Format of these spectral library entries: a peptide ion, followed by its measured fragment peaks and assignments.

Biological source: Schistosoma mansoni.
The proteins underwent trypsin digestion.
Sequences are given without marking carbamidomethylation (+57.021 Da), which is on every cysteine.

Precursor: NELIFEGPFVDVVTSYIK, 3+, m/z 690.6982
143.118 9
147.113 18 y1
155.081 8 internal GP
170.597 5
187.108 8 internal VD-CO
193.952 5
199.180 6 internal LI-CO
200.220 5
215.102 6 internal VD
217.134 18
226.082 12 b2-H2O
227.175 7 internal LI
233.165 6
244.092 50 b2
260.197 8 y2
261.509 5
270.191 5
277.118 5 internal FE
288.318 5
298.291 5
300.909 5
308.216 6
314.170 6 internal VDV
334.140 14 internal FEG
357.177 74 b3
367.194 5
385.187 7
387.755 5
395.343 34
423.260 7 y3
423.788 6
431.188 25
459.225 10 internal PFVD
466.230 6
470.262 7 b4
510.292 16 y4
512.661 7
554.119 8
611.341 37 y5
710.406 45 y6
730.257 8
736.841 7
809.476 23 y7
827.966 8
905.409 8
924.501 70 y8
1023.572 23 y9
1170.638 12 y10
1219.639 11
1543.154 12
1581.402 100
ID confidence: high, 99%

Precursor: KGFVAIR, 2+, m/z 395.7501
55.054 2
57.070 2
60.045 2
70.065 14
72.081 50 immonium V
74.061 7
84.045 5
84.081 100 immonium K-NH3
85.065 3
86.097 49 immonium L/I
88.039 2
101.071 6
101.108 6 a1
102.092 2
104.053 8
110.071 48
111.092 12
116.070 2
120.081 14 immonium F
129.102 60
130.086 5
136.076 4
147.113 8
149.023 9
155.092 2
158.092 3 y1-NH3
159.112 10
166.061 5
173.103 3
173.127 2
175.119 23 y1
181.097 3
186.087 2
187.108 3
195.088 2
197.164 8
197.613 4
219.149 3
221.961 3
223.166 3
224.176 3
225.134 3
225.158 2
228.134 2
233.164 3
234.144 2
237.134 3
239.971 3
240.133 2
244.165 3
249.098 2
251.150 3
252.109 2
258.098 1
258.144 2
261.159 4
266.124 5
268.140 2
269.124 3
286.150 8
288.203 2 y2
303.178 3
305.133 2
322.188 2
323.145 4
332.194 3
385.216 2
401.286 1
402.245 6
422.214 11
424.156 2
459.246 2
472.251 2
520.258 2
523.227 1
532.287 2
536.248 2
549.314 36
553.254 1
573.291 2
575.209 1
576.323 2
603.308 3
662.398 17 y6
672.378 2
710.345 3
773.466 1
847.405 2
ID confidence: fairly high, 85%

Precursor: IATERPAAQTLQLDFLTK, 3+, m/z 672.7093
141.102 8 internal PA-CO
147.113 36 y1
157.133 100 a2
169.098 6 internal PA
169.133 6
170.602 5
173.128 8
175.119 25
177.102 13
183.149 8
185.128 66 b2
187.144 17 internal TL-CO
191.081 10
193.097 9
197.129 8 internal TL-H2O
198.899 33
201.124 10 internal LD-CO
202.082 9
206.635 4
206.998 5
211.189 4
215.139 22 internal TL
225.123 6
229.118 8 internal LD
230.150 9 y2-H2O
233.164 6 internal FL-CO
235.107 9 internal DF-CO
240.134 6 internal PAA
242.150 18 internal LQ
248.161 72 y2
254.553 4
258.143 5
260.196 6
261.160 4 internal FL
262.703 5
263.104 7 internal DF
286.177 5 b3
292.444 5
297.786 5
303.541 5
313.302 6
331.164 6
337.060 5
339.168 6
340.151 6
343.197 6 internal QTL
357.176 18 internal QLD
361.245 33 y3
376.187 19 internal LDF
387.199 9 internal TER
400.364 6
400.389 12
400.417 12
400.492 6
414.023 6
459.224 26
487.219 6
489.278 8
508.313 62 y4
511.276 9 b10-H2O²⁺
572.314 11
623.339 48 y5
626.327 13
697.359 10
726.392 9
736.424 79 y6
740.412 8
746.397 10 b14-NH3²⁺
754.381 46
782.454 27 a8
792.439 11 b8-H2O
810.446 60 b8
825.420 23
837.420 24
847.457 74 y7-NH3
855.430 10
864.482 95 y7
894.473 9
908.452 20
915.465 15
938.503 49 b9
968.522 9
977.566 54 y8
994.512 11
995.515 57
1021.544 65 b10-H2O
1027.468 13
1039.558 91 b10
1056.526 10
1078.605 22 y9
1096.573 13
1152.628 12 b11
1324.688 26
1356.379 11
1601.538 23
1601.762 25
1602.119 14
1726.720 13
1846.655 13
1886.339 14
ID confidence: high, 99%

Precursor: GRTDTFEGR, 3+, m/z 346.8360
72.080 10
74.061 18 immonium T
84.045 11 immonium E-H2O
84.081 11
86.097 16
88.040 2 immonium D
98.984 3
101.071 2
102.055 9 immonium E
110.071 26
111.117 3
113.071 3
113.096 2
115.086 5
116.071 7
120.081 100 immonium F
129.102 10
130.086 4
136.076 2
143.118 3
147.113 5
157.097 3
158.092 17 b3²⁺
172.108 4
173.092 5
175.119 28 y1
195.089 3
197.103 14 b2-NH3
199.093 3
199.169 31
212.102 2
214.129 6 b2
215.113 7 y2-NH3
217.081 4 internal TD
221.103 2
221.126 2 internal TF-CO
223.166 6
232.140 35 y2
234.122 3
243.126 2
248.160 2
249.097 2
249.122 3 internal TF
266.128 2 b5²⁺
266.630 4
270.155 1
283.140 2
287.182 2 a3
288.204 3
290.161 2
295.150 1
301.150 1
312.177 5
313.684 1
314.190 1
315.176 4 b3
326.144 4
332.204 2
336.209 1
343.171 16 y3-H2O
344.165 3
358.219 5
361.182 41 y3
371.163 3
385.254 11
395.227 2
411.249 1
412.188 1
430.203 41 b4
465.170 1
486.232 3
487.220 6
503.257 7 a5
508.250 8 y4
509.263 5
513.240 10 b5-H2O
522.317 5
529.311 1
531.251 16 b5
569.314 1
571.296 2
587.284 3
606.311 8
632.307 7
650.321 3 a6
678.319 1 b6
684.339 1
ID confidence: high, 99%

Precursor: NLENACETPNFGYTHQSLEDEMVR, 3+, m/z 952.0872
199.069 4
199.108 2 internal TP
199.538 5
199.549 3
199.558 3
200.140 86 a2
200.245 3
201.123 3 internal SL
204.135 12
211.108 14 b2-NH3
213.087 3
215.139 2 internal LE-CO
226.083 9 internal EN-H2O
228.135 48 b2
229.119 2
232.074 3 internal AC
243.134 3 internal LE
244.093 5 internal EN
248.977 2
249.101 2
257.161 2 y2-NH3
262.086 11 internal CE-CO
266.124 3 internal HQ
270.109 3
288.347 3
290.080 3 internal CE
297.120 8 internal ENA-H2O
298.140 5
303.203 21
312.155 2
315.129 5 internal ENA
322.141 5 internal GYT
325.976 2
339.167 3 b3-H2O
340.150 3 b3-NH3
349.114 2
352.762 2
357.177 31 b3
359.172 3 internal PNF
359.416 2
366.143 4
367.162 3
373.018 2
373.118 3 internal CET-H2O
374.102 26
391.129 9 internal CET
405.228 9 y3
416.192 4 internal PNFG
423.199 15
459.191 16
466.267 13
471.221 2 b4
480.209 2
487.186 87
503.944 3
525.232 8 b5-NH3
531.327 3
534.271 37 y4
542.257 15 b5
551.260 3
579.262 4
579.349 4
622.255 3
649.298 12 y5
650.250 35
686.262 3
778.340 10 y6
851.018 3
859.474 4
891.427 6 y7
919.418 3
930.601 3
953.929 4
978.460 54 y8
996.525 5
1076.992 3 y18²⁺
1089.494 10 y9-NH3
1106.516 36 y9
1204.633 5
1243.575 51 y10
1245.563 4
1344.624 46 y11
1346.619 13
1399.709 5
1507.682 10 y12
1539.676 4
1564.703 31 y13
1574.414 5
1711.766 12 y14
1905.882 4
1922.884 100 y16
1923.854 12
2603.099 6
2672.169 6
ID confidence: high, 99%